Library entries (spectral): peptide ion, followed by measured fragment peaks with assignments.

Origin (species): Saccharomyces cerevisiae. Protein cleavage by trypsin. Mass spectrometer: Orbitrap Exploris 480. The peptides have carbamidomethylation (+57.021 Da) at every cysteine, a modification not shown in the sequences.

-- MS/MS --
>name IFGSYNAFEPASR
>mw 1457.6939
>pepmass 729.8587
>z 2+
[105.070, 18];
[107.049, 14];
[107.086, 10];
[120.081, 31] F immonium;
[125.060, 11];
[129.102, 16];
[131.086, 28];
[133.065, 14];
[133.101, 12];
[135.081, 12];
[136.076, 23] Y immonium;
[141.091, 13];
[147.115, 9];
[151.075, 17];
[157.102, 9];
[159.117, 12];
[161.095, 11];
[171.114, 12];
[175.118, 22] y_1;
[183.076, 9];
[185.094, 8];
[193.124, 9];
[199.109, 10];
[200.103, 18];
[201.126, 9];
[205.097, 14] internal FG;
[219.138, 11];
[233.166, 43] a_2;
[261.160, 19] b_2;
[328.149, 15];
[413.218, 7] y_4-NH3;
[430.240, 63] y_4;
[507.940, 9];
[559.280, 16] y_5;
[630.330, 26];
[706.353, 46] y_6;
[720.911, 10];
[746.404, 15];
[777.392, 32] y_7;
[833.437, 41];
[891.433, 44] y_8;
[917.879, 8];
[932.506, 23];
[1054.494, 37] y_9;
[1061.556, 37];
[1066.545, 10];
[1141.530, 26] y_10;
[1162.571, 15];
[1198.547, 100] y_11;
[1259.649, 67];
[1345.644, 19]
Estimated probability: 90%

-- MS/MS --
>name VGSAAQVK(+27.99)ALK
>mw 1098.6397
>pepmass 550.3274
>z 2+
[101.071, 5] Q immonium;
[110.071, 5];
[120.081, 8];
[129.102, 36] a_2;
[130.087, 12] y_1-NH3;
[131.082, 14] internal SA-CO;
[136.076, 10];
[141.066, 5] internal SA-H2O;
[143.119, 5];
[145.061, 7] internal GS;
[147.113, 33] y_1;
[157.097, 39] b_2;
[159.077, 11] internal SA;
[175.120, 9];
[176.092, 5];
[186.124, 12];
[198.088, 12] internal GSA-H2O;
[200.103, 7] internal AQ;
[201.123, 6];
[212.104, 9] internal SAA-H2O;
[214.118, 6];
[216.097, 5] internal GSA;
[226.121, 19] b_3-H2O;
[226.146, 5];
[228.136, 5] internal QV;
[230.114, 4] internal SAA;
[244.130, 22] b_3;
[244.164, 8];
[256.166, 5] internal VK(+27.99);
[260.196, 8] y_2;
[269.162, 11];
[270.146, 5];
[271.141, 8] internal AAQ;
[287.134, 12] internal GSAA;
[287.172, 9] a_4;
[297.155, 12] b_4-H2O;
[315.166, 6] b_4;
[327.203, 12] internal VK(+27.99)A;
[331.235, 19] y_3;
[348.726, 5];
[367.200, 9];
[377.228, 5];
[384.227, 7] internal QVK(+27.99);
[438.238, 7];
[455.262, 8] internal AQVK(+27.99);
[460.212, 4];
[487.323, 36] y_4;
[491.790, 12] y_10-H2O²⁺;
[496.252, 6] b_6-H2O;
[506.273, 12];
[514.272, 5];
[526.300, 7];
[532.263, 6];
[541.321, 9] p-H2O²⁺;
[586.393, 44] y_5;
[697.428, 22] y_6-NH3;
[714.450, 53] y_6;
[768.460, 5] y_7-NH3;
[785.487, 100] y_7;
[856.523, 40] y_8;
[858.407, 4];
[943.562, 39] y_9;
[982.571, 6] y_10-H2O;
[1000.578, 82] y_10
Estimated probability: 90%